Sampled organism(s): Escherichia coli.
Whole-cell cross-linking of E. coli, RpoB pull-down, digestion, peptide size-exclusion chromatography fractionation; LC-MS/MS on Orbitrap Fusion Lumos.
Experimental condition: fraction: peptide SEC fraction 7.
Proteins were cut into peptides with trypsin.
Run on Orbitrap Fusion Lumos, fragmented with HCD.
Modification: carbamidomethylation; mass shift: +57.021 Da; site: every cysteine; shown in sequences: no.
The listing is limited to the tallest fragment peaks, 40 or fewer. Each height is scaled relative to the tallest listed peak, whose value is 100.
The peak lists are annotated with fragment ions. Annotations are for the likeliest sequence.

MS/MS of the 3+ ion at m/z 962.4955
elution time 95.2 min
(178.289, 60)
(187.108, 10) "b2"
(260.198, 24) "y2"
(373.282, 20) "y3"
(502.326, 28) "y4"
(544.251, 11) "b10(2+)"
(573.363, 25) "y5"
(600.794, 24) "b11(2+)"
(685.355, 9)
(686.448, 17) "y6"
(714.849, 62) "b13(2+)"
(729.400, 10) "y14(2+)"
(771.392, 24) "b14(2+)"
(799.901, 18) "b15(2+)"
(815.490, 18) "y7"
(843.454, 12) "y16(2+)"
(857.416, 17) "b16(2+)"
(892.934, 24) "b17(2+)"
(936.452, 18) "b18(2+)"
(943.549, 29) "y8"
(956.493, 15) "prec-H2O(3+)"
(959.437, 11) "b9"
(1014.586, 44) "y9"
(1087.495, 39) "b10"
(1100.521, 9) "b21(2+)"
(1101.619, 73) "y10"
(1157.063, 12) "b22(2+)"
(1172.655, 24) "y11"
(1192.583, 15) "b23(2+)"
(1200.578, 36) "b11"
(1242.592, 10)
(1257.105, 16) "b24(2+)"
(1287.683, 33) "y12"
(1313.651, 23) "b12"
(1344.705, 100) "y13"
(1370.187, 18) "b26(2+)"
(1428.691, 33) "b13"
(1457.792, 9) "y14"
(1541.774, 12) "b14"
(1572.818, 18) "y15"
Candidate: SVN(deam)DVKADEQILDIGDASAQELAEILK
Match confidence: 90%
Lower-ranked matches: n/a
PTMs: deamidation on N3 | Calculated mass: 2884.4553 Da | Explained intensity: 92% | Bond coverage: 19 of 26 | Source protein: Phosphoglycerate kinase (pgk, Q8XD03) | Position in protein: 273-299